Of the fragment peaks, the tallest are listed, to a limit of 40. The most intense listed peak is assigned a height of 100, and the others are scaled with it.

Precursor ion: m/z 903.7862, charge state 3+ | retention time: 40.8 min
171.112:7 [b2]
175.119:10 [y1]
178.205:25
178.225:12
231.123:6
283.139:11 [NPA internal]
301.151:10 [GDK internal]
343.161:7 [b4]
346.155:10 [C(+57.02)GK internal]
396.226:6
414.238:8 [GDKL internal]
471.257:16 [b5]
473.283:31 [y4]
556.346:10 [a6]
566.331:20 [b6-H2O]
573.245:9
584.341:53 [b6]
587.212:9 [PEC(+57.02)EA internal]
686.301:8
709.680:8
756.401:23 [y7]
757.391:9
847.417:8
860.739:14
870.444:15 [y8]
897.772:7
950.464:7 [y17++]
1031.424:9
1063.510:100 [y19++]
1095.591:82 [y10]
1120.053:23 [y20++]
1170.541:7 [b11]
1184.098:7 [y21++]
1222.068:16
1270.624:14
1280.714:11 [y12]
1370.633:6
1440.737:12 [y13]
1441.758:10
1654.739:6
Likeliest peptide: AVGDKLPEC(+57.02)EAVC(+57.02)GKPKNPADAVQR
Chance of being right: 99%
Runners-up: none
Chemical formula: C113H189N35O38S2
Calculated monoisotopic mass: 2708.3374 Da
Explained intensity: 74%
Bonds covered: 13 of 24
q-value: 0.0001
Order not shown by the fragments: A1-V2, G3-D4, P7-E8, C9-A11, G14-K15, P16-K17, P19-D21, A22-Q24

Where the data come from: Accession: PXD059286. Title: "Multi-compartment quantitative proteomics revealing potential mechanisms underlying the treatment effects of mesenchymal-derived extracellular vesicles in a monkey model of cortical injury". Species of origin: Macaca mulatta. High Select depletion of abundant plasma proteins, detergent-cocktail extraction, precipitation and on-pellet trypsin digestion (SEPOD); nano-LC on 65 cm CSH C18 column, 180 min gradient, Orbitrap Fusion Lumos DDA, 240k MS1, HCD MS2 in Orbitrap. Cleaved with trypsin. The spectra come from Orbitrap Fusion Lumos, and fragmentation was by HCD.